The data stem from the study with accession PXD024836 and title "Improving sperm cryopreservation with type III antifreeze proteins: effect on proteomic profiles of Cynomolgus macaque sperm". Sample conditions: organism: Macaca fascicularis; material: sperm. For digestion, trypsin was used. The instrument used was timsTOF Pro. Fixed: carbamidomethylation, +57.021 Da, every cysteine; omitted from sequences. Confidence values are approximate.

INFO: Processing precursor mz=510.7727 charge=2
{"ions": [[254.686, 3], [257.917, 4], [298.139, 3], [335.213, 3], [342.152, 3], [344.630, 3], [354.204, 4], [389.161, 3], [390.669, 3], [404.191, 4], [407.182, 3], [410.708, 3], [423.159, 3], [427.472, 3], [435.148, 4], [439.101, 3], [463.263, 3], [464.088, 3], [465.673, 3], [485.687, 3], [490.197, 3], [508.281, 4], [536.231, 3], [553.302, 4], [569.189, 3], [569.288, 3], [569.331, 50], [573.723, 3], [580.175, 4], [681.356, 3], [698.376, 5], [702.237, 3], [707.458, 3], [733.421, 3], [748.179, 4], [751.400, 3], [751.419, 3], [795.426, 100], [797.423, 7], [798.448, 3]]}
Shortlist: no confident match
Precursor neutral mass: 1019.531 Da